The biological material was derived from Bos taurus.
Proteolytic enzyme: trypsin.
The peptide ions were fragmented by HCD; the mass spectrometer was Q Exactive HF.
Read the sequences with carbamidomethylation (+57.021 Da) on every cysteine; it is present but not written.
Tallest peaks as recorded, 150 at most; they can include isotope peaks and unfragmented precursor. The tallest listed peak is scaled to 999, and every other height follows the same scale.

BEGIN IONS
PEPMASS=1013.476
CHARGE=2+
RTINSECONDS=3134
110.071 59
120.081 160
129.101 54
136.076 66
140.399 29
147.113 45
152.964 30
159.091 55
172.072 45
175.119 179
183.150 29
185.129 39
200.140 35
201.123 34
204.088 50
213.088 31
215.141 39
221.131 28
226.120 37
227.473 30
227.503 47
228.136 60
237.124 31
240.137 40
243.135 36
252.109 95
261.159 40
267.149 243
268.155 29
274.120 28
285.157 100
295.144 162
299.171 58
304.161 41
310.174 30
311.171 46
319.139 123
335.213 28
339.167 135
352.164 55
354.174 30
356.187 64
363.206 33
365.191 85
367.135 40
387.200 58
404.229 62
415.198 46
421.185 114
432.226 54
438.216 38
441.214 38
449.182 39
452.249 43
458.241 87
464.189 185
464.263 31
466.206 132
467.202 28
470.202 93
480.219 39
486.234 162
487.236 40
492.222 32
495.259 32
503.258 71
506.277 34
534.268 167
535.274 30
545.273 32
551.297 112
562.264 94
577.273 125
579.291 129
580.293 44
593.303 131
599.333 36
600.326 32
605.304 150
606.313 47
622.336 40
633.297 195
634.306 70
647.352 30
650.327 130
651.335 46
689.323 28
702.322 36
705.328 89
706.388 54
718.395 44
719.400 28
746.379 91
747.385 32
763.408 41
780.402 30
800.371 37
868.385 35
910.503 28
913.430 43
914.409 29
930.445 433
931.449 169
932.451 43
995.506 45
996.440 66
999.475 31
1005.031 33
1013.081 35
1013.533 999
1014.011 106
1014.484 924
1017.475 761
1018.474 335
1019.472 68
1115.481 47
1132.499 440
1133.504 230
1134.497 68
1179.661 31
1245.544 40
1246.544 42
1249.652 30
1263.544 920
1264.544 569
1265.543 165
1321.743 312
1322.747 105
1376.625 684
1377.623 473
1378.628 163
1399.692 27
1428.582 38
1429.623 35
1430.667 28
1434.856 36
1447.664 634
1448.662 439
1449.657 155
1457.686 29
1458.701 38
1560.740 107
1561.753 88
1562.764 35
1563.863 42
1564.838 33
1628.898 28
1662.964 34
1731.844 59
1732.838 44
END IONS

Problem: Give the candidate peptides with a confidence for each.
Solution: FFGNLAIMDSPQQICER
Conf.: 0.99
Alternative assignments: none

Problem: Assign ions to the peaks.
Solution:
1263.544 → y10
1017.475 → y8
1376.625 → y11
1447.664 → y12
1264.544 → y10 13C
1377.623 → y11 13C
1132.499 → y9
1448.662 → y12 13C
930.445 → y7
1018.474 → y8 13C
267.149 → a2
1133.504 → y9 13C
633.297 → b6-17
464.189 → y3
175.119 → y1
931.449 → y7 13C
1265.543 → y10 13C2
1378.628 → y11 13C2
295.144 → b2
120.081 → F immonium
1449.657 → y12 13C2
466.206 → b4
650.327 → b6
579.291 → b5
577.273 → y4
319.139 → int(FGN)
551.297 → a5
1560.740 → y13
285.157 → int(GNL)
562.264 → b5-17
746.379 → b7-17
705.328 → y5
1561.753 → y13 13C
634.306 → b6-17 13C
1019.472 → y8 13C2
299.171 → int(NLA)
352.164 → b3
1115.481 → y9-17
651.335 → b6 13C
172.072 → int(GN)
580.293 → b5 13C
932.451 → y7 13C2
1246.544 → y10-18 13C
304.161 → y2
763.408 → b7
1245.544 → y10-18
622.336 → a6
185.129 → int(LA)
449.182 → b4-17
1562.764 → y13 13C2
747.385 → b7-17 13C
999.475 → y8-18
354.174 → int(PQQ)
268.155 → a2 13C
274.120 → int(IC)